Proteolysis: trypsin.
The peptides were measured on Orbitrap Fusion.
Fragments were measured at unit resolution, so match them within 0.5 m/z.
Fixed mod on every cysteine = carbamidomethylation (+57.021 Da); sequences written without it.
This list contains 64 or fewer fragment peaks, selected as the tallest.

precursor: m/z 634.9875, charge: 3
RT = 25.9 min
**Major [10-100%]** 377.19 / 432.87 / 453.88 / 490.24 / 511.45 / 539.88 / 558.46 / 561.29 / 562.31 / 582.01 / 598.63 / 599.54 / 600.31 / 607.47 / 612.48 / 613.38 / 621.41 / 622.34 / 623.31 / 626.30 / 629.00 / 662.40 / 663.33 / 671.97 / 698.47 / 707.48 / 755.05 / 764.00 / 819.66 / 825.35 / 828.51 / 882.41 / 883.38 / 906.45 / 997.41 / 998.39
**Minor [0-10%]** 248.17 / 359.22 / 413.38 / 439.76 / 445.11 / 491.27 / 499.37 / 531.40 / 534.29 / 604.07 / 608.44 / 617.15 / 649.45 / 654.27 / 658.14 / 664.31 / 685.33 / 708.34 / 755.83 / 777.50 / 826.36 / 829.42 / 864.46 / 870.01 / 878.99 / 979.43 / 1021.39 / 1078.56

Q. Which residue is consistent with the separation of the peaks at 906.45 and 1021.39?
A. The separation is 114.94, consistent with aspartate (D) at residue mass 115.03.

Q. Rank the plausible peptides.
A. IVHAINEEDGYTAIETK, probability 99%

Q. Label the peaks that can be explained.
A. 662.40: y6; 621.41: b11^2; 511.45: b9^2; 561.29: y5; 663.33: y6 isotope; 490.24: y4; 671.97: b12^2; 612.48: b11-H2O^2; 707.48: b13^2; 453.88: b8^2; 764.00: b14^2; 882.41: y8; 698.47: b13-H2O^2; 539.88: b10^2; 828.51: b15^2; 997.41: y9; 377.19: y3; 755.05: b14-H2O^2; 825.35: y7; 432.87: y8-H2O^2; 562.31: y5 isotope; 883.38: y8 isotope; 906.45: b8; 998.39: y9 isotope; 499.37: y9^2; 413.38: y7^2; 248.17: y2; 878.99: b16^2; 777.50: y14^2 or b7; 534.29: b5; 1021.39: b9; 1078.56: b10; 491.27: y4 isotope; 826.36: y7 isotope; 870.01: b16-H2O^2; 979.43: y9-H2O; 685.33: y12^2; 864.46: y8-H2O

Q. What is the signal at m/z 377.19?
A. m/z: 377.19 | Ion: y3 | Description: the last 3 residues (ETK), charge 1+

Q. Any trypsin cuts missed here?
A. No, none.

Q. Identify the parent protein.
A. FAD-dependent oxidoreductase (PTZ04_20230, A0ABT5UUE5), residues 96 to 112 (other genes whose proteins hold it: 2).